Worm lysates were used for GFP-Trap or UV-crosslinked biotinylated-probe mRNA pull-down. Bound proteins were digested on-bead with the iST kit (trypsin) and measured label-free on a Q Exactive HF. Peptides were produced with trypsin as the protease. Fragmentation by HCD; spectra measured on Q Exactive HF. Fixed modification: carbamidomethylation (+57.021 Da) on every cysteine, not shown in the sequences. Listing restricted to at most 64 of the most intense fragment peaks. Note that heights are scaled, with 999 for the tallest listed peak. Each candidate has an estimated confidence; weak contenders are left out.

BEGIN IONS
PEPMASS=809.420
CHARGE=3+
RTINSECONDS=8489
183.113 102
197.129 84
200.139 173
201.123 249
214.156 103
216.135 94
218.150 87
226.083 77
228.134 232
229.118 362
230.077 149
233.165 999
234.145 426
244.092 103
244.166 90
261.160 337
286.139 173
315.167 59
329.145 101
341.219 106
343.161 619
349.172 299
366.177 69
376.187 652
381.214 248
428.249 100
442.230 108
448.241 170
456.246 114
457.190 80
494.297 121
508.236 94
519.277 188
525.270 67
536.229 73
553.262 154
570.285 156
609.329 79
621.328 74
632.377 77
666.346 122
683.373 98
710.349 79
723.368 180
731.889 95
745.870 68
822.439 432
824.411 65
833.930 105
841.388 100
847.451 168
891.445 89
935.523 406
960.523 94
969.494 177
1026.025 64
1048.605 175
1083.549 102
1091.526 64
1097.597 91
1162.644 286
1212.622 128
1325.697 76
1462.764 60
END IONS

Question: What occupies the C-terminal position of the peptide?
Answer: K = lysine.

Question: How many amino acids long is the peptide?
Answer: Residues: 22.

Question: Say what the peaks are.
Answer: 183.11 (IS-18 internal); 201.12 (IS internal); 216.14 (y2-18); 229.12 (LD internal); 233.17 (a2); 234.15 (y2); 261.16 (b2); 286.14 (DLG internal); 329.15 (GVDG internal); 349.17 (y3); 366.18 (HID internal); 376.19 (b3); 448.24 (y4); 519.28 (y5); 723.37 (y13-17^2); 731.89 (y13^2); 847.45 (y8); 891.45 (y16^2); 969.49 (y18^2); 1026.03 (y19^2); 1083.55 (y20^2); 1097.60 (y10); 1212.62 (y11); 1325.70 (y12); 1462.76 (y13)

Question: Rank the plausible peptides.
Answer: FLDLGVDGFHIDHISQLAVDSK (99%)